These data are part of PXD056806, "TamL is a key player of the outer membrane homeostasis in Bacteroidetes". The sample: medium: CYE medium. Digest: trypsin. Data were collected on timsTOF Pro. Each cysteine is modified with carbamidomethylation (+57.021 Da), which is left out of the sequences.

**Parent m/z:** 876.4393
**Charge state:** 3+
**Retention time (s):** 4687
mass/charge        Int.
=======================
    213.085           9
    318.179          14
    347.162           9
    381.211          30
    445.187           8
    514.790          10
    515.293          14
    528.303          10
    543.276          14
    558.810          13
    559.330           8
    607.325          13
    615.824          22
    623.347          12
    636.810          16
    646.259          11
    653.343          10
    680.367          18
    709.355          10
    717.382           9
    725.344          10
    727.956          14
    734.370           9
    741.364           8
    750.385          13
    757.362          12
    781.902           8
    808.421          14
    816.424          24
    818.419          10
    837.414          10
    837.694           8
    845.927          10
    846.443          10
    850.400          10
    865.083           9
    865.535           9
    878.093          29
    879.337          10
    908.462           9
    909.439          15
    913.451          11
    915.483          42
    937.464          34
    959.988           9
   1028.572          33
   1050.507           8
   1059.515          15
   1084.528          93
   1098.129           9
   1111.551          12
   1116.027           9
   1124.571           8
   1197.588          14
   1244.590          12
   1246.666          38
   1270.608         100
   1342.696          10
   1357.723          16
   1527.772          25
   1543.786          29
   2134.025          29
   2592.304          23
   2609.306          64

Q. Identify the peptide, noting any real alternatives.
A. GFLKPDGTVLSNQWFENAELFSK, probability 0.99

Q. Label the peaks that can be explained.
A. 381.211 (y3), 623.347 (y5), 808.421 (y7), 937.464 (y8), 1084.528 (y9), 1270.608 (y10), 318.179 (b3), 816.424 (b8), 915.483 (b9), 1028.572 (b10), 514.790 (b10(2+)), 1357.723 (b13), 1543.786 (b14), 845.927 (b15(2+)), 2134.025 (b19), 1197.588 (b21(2+)), 837.414 (b15-17(2+)), 213.085 (internal-PD)

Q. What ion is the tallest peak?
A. m/z 1270.608, ion y10, the last 10 residues (WFENAELFSK), charge 1+.

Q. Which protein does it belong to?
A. WG repeat-containing protein (BKM63_06530, A0A1J7CA15), residues 349 to 371; number of other genes with the same peptide: 1.